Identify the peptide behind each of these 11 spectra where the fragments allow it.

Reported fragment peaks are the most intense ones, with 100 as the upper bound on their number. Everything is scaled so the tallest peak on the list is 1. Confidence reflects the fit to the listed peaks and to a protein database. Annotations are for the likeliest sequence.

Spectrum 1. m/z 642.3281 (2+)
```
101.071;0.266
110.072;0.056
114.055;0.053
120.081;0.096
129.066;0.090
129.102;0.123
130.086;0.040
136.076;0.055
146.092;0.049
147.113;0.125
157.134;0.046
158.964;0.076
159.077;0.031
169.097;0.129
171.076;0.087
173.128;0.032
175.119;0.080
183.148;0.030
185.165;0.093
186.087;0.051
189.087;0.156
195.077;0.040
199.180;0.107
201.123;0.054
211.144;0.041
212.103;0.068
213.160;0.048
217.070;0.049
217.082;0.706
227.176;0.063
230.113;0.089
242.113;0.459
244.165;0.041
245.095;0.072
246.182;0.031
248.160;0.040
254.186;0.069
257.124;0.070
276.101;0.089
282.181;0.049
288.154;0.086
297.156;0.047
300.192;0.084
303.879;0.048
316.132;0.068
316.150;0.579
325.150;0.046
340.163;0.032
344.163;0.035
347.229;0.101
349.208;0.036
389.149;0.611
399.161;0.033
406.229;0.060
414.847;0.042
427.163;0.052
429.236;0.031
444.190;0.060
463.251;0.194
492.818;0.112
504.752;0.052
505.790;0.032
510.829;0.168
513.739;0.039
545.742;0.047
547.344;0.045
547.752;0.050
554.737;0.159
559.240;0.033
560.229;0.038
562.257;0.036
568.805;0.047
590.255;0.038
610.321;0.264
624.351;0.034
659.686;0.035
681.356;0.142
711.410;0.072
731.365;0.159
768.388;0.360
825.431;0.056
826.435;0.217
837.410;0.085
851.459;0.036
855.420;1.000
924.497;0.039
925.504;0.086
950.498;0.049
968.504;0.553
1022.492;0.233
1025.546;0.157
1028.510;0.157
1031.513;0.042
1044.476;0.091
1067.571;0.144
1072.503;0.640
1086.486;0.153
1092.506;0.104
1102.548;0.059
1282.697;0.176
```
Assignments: 147.113: y1, 248.160: y2, 349.208: y3, 406.229: y4, 463.251: y5, 610.321: y6, 681.356: y7, 768.388: y8, 855.420: y9, 968.504: y10, 1067.571: y11, 217.082: b2, 316.150: b3, 429.236: b4, 129.102: y1-H2O, 130.086: y1-NH3, 837.410: y9-H2O, 950.498: y10-H2O, 189.087: a2, 288.154: a3, 282.181: VLS-H2O internal, 300.192: VLS internal, 120.081: F immonium
Best candidate: TDVLSSAFGGTTK 99%
Theoretical neutral mass: 1282.6405 Da | Precursor mass error: +0.9 ppm | Protein match: Uncharacterized protein (NVIE_016740, A0A060HS03) | Organism: Nitrososphaera viennensis | Cleavage: one end was not made by the enzyme

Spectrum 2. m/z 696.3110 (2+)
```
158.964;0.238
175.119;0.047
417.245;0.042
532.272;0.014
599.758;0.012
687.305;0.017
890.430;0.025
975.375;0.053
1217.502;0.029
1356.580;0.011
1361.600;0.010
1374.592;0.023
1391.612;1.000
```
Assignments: 175.119: y1, 417.245: y3, 532.272: y4, 890.430: y7, 975.375: b11, 1217.502: b13, 687.305: precursor-H2O 2+, 1391.612: precursor
Best candidate: SGGGGGESRDDIER 90%
Theoretical neutral mass: 1390.6073 Da | Precursor mass error: +0.1 ppm | Protein match: Putative ammonia monooxygenase-associated protein (amoX, A0A060HKG4) | Organism: Nitrososphaera viennensis | Cleavage: one end was not made by the enzyme

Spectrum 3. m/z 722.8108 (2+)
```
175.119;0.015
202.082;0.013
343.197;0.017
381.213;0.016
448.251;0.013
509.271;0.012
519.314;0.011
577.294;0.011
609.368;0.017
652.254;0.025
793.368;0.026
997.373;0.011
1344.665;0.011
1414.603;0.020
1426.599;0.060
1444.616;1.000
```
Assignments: 175.119: y1, 448.251: y4, 577.294: y5, 793.368: y7, 202.082: b2, 652.254: b6, 997.373: b9, 1444.616: precursor
Best candidate: SNLAEDSEEVSSR + a sodium ion in place of a proton (+21.982 Da) (site open) 40%; else something else 60%

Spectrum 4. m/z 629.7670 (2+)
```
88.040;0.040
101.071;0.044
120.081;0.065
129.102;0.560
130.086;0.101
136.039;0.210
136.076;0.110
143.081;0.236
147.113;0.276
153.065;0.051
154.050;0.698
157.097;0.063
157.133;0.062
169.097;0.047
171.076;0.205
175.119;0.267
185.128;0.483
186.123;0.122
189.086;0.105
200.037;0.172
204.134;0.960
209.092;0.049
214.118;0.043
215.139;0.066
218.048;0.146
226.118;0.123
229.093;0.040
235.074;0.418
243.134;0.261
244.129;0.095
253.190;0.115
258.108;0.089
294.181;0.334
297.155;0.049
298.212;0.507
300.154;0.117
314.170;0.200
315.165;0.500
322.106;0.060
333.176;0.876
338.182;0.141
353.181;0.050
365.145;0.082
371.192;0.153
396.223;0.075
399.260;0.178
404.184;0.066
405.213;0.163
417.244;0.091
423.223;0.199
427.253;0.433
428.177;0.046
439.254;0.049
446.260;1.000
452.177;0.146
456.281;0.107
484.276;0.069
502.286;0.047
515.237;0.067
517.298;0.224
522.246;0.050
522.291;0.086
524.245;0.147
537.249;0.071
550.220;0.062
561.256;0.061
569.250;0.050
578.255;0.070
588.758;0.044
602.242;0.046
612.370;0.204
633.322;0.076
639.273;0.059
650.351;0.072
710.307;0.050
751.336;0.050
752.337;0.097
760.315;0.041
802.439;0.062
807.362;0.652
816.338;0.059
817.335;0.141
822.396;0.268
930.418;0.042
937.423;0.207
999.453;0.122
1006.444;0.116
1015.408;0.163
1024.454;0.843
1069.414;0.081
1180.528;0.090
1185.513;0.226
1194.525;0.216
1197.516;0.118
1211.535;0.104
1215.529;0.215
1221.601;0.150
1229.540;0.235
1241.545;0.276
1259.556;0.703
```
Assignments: 147.113: y1, 294.181: y2, 423.223: y3, 522.291: y4, 650.351: y5, 822.396: y7, 937.423: y8, 1024.454: y9, 235.074: b2, 322.106: b3, 129.102: y1-H2O, 130.086: y1-NH3, 405.213: y3-H2O, 633.322: y5-NH3, 1006.444: y9-H2O, 171.076: b2-CH4SO, 258.108: b3-CH4SO, 88.040: D immonium, 101.071: Q immonium, 120.081: F immonium
Best candidate: SM[+15.9949]SDGDQVEFK 99%
Theoretical neutral mass: 1257.5183 Da | Precursor mass error: +0.9 ppm | Protein match: Uncharacterized protein (NVIE_016740, A0A060HS03) | Organism: Nitrososphaera viennensis | Cleavage: one end was not made by the enzyme

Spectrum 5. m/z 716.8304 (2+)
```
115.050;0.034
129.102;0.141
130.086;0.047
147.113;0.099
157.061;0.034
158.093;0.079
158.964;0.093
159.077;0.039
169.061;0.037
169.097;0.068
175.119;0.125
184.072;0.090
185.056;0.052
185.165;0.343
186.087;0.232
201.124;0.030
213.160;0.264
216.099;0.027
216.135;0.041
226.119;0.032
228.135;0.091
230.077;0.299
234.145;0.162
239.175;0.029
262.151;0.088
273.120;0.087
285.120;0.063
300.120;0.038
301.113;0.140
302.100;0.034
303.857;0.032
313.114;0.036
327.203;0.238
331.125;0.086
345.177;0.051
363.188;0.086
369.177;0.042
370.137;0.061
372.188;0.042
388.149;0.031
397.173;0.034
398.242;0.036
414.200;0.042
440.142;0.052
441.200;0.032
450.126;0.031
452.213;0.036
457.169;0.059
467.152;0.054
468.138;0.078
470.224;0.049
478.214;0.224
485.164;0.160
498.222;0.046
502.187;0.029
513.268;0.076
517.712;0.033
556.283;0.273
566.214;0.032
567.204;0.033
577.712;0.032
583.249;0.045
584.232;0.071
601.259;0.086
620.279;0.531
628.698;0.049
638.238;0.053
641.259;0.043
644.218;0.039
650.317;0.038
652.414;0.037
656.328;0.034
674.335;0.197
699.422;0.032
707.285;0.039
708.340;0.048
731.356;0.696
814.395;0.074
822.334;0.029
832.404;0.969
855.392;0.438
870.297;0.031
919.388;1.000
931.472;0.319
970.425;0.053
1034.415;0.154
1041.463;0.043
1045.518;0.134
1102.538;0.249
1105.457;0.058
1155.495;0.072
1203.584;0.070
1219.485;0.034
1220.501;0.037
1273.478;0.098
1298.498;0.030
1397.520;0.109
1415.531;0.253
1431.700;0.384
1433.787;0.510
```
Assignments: 147.113: y1, 234.145: y2, 363.188: y3, 478.214: y4, 674.335: y6, 731.356: y7, 832.404: y8, 931.472: y9, 1045.518: y10, 1102.538: y11, 1203.584: y12, 230.077: b2, 331.125: b3, 388.149: b4, 502.187: b5, 601.259: b6, 129.102: y1-H2O, 130.086: y1-NH3, 216.135: y2-H2O, 345.177: y3-H2O, 656.328: y6-H2O, 814.395: y8-H2O, 313.114: b3-H2O, 370.137: b4-H2O, 485.164: b5-NH3, 583.249: b6-H2O, 584.232: b6-NH3, 273.120: TGN internal, 369.177: GPVD internal, 372.188: TGNV internal, 441.200: PVDE internal
Best candidate: NN[+0.9840]TGNVTGPVDESK 75%; else N[+0.9840]NTGNVTGPVDESK 25%
Positional isomers that this scan does not fully resolve.
Protein match: Blue (Type 1) copper domain-containing protein (NVIE_029580, A0A060HUZ2) | Organism: Nitrososphaera viennensis

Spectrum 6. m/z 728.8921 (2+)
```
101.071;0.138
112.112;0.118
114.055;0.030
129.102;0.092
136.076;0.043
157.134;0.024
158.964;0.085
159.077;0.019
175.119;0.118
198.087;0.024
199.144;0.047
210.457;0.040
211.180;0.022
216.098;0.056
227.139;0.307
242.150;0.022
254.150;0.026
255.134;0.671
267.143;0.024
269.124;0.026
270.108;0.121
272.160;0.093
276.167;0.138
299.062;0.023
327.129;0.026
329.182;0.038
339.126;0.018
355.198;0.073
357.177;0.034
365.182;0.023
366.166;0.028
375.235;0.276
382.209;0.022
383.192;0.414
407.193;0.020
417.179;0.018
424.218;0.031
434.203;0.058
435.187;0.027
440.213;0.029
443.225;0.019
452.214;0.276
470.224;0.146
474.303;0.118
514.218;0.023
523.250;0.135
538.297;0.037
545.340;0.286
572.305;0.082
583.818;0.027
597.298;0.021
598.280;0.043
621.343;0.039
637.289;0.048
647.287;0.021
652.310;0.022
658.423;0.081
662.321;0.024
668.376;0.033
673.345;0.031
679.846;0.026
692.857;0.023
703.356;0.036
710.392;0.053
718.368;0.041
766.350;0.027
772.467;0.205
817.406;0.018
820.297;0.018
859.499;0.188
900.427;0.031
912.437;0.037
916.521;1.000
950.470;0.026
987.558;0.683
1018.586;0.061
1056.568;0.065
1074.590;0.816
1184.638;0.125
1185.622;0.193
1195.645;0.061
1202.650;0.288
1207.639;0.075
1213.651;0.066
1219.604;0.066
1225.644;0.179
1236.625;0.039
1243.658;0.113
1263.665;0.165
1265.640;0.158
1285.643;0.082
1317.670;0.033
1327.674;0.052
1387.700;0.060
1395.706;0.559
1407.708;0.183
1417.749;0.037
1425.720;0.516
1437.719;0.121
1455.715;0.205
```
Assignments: 175.119: y1, 276.167: y2, 375.235: y3, 474.303: y4, 545.340: y5, 658.423: y6, 772.467: y7, 859.499: y8, 916.521: y9, 987.558: y10, 1074.590: y11, 1202.650: y12, 1317.670: y13, 255.134: b2, 383.192: b3, 470.224: b4, 598.280: b6, 912.437: b9, 1184.638: y12-H2O, 1185.622: y12-NH3, 365.182: b3-H2O, 366.166: b3-NH3, 452.214: b4-H2O, 523.250: b5-H2O, 1265.640: b13-NH3, 112.112: a1, 227.139: a2, 355.198: a3, 159.077: SA internal, 198.087: QS-H2O internal, 199.144: VV internal, 216.098: QS internal, 101.071: Q immonium
Best candidate: [+26.0157]-IDQSAGSNIAVVTR 85%; else something else 15%
Theoretical neutral mass: 1455.7682 Da | Precursor mass error: +1.0 ppm | Protein match: Uncharacterized protein (NVIE_001500, A0A060HFG1) | Organism: Nitrososphaera viennensis

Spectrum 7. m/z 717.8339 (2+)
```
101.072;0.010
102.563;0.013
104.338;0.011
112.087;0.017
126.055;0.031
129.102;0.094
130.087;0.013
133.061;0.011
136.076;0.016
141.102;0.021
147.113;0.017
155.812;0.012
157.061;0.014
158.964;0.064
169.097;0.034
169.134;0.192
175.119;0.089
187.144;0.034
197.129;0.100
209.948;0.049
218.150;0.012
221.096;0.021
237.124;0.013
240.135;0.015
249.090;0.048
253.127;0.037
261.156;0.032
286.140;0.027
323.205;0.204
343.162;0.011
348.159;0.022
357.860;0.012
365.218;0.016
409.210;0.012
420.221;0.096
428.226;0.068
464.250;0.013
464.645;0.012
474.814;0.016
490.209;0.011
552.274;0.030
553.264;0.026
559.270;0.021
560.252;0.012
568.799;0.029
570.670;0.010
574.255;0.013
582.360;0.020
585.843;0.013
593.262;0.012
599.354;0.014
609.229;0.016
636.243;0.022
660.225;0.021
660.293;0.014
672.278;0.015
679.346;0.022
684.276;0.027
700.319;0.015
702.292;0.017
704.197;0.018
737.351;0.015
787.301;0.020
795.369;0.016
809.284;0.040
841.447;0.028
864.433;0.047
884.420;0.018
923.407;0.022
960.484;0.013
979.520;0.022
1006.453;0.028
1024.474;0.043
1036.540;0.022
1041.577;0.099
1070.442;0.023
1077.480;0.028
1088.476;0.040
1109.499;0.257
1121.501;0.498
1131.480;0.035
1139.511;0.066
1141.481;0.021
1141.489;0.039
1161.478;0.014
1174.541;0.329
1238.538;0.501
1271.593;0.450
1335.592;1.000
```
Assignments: 175.119: y1, 679.346: y5, 923.407: y7, 1070.442: y8, 1141.489: y9, 1238.538: y10, 1335.592: y11, 197.129: b2, 365.218: b4, 1006.453: y8-CH4SO, 1174.541: y10-CH4SO, 1271.593: y11-CH4SO, 169.134: a2, 112.087: R-NH3 immonium
Best candidate: VPPAM[+15.9949]EDLM[+31.9898]IDR 90%
Theoretical neutral mass: 1433.6531 Da | Precursor mass error: +0.1 ppm | Protein match: histidine kinase (NVIE_001040, A0A060HFY7) | Organism: Nitrososphaera viennensis

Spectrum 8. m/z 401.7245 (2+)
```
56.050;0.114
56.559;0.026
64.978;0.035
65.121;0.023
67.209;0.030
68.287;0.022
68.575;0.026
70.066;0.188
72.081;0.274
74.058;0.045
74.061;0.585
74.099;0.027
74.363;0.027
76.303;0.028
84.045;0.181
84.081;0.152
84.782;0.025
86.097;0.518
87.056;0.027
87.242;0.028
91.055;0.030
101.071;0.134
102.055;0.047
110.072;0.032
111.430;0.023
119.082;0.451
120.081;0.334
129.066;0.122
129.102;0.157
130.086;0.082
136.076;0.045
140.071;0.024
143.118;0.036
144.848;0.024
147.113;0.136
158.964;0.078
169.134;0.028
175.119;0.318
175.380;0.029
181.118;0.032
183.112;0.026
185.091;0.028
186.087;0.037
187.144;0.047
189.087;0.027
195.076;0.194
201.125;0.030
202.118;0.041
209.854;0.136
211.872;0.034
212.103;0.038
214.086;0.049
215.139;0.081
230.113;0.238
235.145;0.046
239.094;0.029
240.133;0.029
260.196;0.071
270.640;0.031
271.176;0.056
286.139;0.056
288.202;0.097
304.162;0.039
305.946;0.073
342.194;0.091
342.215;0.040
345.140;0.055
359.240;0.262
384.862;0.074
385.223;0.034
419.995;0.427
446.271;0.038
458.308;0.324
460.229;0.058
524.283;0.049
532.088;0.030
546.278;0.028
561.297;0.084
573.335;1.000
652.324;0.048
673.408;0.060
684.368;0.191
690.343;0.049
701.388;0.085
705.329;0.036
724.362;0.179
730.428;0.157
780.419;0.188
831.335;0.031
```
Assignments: 175.119: y1, 288.202: y2, 359.240: y3, 458.308: y4, 573.335: y5, 701.388: y6, 230.113: b2, 345.140: b3, 271.176: y2-NH3, 342.215: y3-NH3, 684.368: y6-NH3, 342.194: y6-H2O 2+, 212.103: b2-H2O, 74.061: a1, 202.118: a2, 286.139: DVA internal, 72.081: V immonium, 84.045: Q-NH3 immonium, 86.097: L/I immonium, 101.071: Q immonium
Best candidate: TQDVALR 99%
Theoretical neutral mass: 801.4345 Da | Precursor mass error: -0.0 ppm | Cleavage: one end was not made by the enzyme

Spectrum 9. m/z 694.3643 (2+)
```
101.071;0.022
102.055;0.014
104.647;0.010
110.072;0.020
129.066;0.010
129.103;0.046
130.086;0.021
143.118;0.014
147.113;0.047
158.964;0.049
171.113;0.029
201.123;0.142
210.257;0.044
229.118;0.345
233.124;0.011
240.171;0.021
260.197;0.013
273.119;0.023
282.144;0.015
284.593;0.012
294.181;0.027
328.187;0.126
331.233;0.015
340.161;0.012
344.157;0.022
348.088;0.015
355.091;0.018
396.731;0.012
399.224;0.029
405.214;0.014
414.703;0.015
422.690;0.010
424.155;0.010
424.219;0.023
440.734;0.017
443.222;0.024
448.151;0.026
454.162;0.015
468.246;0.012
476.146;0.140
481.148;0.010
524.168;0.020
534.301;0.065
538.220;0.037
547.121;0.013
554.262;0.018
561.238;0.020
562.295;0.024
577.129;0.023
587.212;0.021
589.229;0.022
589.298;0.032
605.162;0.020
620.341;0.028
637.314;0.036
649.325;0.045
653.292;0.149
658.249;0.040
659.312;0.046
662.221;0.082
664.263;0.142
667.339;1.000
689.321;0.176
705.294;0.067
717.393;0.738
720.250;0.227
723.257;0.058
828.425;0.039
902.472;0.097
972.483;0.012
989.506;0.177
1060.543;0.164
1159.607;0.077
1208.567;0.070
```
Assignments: 147.113: y1, 294.181: y2, 620.341: y5, 717.393: y6, 902.472: y8, 989.506: y9, 1060.543: y10, 1159.607: y11, 229.118: b2, 328.187: b3, 399.224: b4, 129.103: y1-H2O, 130.086: y1-NH3, 405.214: y3-NH3, 828.425: y7-NH3, 443.222: y8-NH3 2+, 972.483: y9-NH3, 468.246: b5-H2O, 201.123: a2, 143.118: VA-CO internal, 171.113: VA internal, 273.119: SGQ internal, 344.157: ASGQ internal, 424.219: QPPT internal, 101.071: Q immonium, 102.055: E immonium
Best candidate: VEVASGQPPTQFK 99%
Theoretical neutral mass: 1386.7143 Da | Precursor mass error: -0.2 ppm | Protein match: Uncharacterized protein (NVIE_027290, A0A060HPE4) | Organism: Nitrososphaera viennensis | Cleavage: one end was not made by the enzyme

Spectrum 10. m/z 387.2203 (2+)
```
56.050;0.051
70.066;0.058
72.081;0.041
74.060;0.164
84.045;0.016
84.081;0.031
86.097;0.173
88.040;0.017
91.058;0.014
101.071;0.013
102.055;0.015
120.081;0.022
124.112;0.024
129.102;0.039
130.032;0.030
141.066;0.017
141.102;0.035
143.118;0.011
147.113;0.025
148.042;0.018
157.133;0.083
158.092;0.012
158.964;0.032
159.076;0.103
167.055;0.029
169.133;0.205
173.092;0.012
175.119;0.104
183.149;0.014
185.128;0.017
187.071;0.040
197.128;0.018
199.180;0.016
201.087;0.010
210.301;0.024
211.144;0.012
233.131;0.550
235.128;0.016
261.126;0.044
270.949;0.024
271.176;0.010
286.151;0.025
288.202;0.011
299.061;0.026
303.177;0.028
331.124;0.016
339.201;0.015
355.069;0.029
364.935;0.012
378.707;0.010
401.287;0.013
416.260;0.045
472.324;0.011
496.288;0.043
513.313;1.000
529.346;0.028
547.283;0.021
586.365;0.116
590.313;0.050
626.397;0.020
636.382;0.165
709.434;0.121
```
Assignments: 175.119: y1, 288.202: y2, 401.287: y3, 472.324: y4, 529.346: y5, 586.365: y6, 187.071: b2, 158.092: y1-NH3, 271.176: y2-NH3, 88.040: a1, 159.076: a2, 86.097: L/I immonium
Best candidate: DAGGAIIR with an M+1 precursor 95%
Theoretical neutral mass: 771.4239 Da | Protein match: Small ribosomal subunit protein eS19 (rps19e, A0A060HNG4) | Organism: Nitrososphaera viennensis

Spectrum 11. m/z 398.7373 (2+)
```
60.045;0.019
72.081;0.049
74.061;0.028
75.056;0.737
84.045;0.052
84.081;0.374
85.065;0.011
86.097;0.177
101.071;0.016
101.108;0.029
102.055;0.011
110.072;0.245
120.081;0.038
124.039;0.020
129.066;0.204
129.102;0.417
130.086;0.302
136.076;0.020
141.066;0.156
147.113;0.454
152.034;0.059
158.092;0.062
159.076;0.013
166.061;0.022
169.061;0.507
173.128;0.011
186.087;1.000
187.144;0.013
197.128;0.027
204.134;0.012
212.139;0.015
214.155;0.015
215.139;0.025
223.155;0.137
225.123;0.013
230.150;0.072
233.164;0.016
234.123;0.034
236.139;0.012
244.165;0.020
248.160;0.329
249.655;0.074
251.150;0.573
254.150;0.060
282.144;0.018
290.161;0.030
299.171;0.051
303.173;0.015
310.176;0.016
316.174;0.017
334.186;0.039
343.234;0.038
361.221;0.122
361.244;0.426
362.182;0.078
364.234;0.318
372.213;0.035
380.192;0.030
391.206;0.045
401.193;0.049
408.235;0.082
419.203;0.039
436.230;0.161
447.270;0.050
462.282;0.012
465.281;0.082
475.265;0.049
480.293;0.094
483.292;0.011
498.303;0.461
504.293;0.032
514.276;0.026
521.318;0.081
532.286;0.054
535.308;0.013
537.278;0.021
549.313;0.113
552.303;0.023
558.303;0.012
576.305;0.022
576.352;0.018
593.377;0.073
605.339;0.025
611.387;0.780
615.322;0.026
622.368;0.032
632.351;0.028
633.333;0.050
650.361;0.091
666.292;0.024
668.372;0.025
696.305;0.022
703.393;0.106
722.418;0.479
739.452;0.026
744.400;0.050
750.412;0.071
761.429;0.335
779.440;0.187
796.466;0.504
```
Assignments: 147.113: y1, 248.160: y2, 361.244: y3, 498.303: y4, 249.655: y4 2+, 611.387: y5, 739.452: y6, 186.087: b2, 299.171: b3, 436.230: b4, 549.313: b5, 650.361: b6, 129.102: y1-H2O, 130.086: y1-NH3, 230.150: y2-H2O, 343.234: y3-H2O, 480.293: y4-H2O, 593.377: y5-H2O, 722.418: y6-NH3, 361.221: y6-H2O 2+, 169.061: b2-NH3, 282.144: b3-NH3, 419.203: b4-NH3, 532.286: b5-NH3, 632.351: b6-H2O, 633.333: b6-NH3, 158.092: a2, 408.235: a4, 521.318: a5, 622.368: a6, 796.466: precursor, 187.144: LT-CO internal, 197.128: LT-H2O internal, 215.139: LT internal, 223.155: LH-CO internal, 251.150: LH internal, 364.234: LHL internal, 465.281: LHLT internal, 74.061: T immonium, 84.045: Q-NH3 immonium, 84.081: K-NH3 immonium, 86.097: L/I immonium, 101.071: Q immonium, 101.108: K immonium, 110.072: H immonium
Best candidate: GQLHLTK 99%
Theoretical neutral mass: 795.4603 Da | Precursor mass error: -0.3 ppm | Protein match: Putative heme-copper oxidase subunit II (coxB, A0A060HPG5) | Organism: Nitrososphaera viennensis | Cleavage: one end was not made by the enzyme

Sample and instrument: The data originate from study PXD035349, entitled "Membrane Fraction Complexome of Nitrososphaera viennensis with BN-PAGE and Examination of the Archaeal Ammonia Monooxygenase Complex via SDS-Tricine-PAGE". The sample was obtained from Nitrososphaera viennensis EN76. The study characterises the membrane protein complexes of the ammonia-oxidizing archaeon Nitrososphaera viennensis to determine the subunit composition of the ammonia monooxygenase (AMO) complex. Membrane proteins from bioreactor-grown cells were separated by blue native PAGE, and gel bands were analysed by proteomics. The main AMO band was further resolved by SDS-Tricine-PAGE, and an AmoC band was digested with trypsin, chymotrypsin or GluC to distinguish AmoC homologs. Proteolytic enzyme: trypsin. Recorded on Q Exactive HF. Peaks come from MaxQuant's processed lists, in which most multiply charged fragments are given as 1+.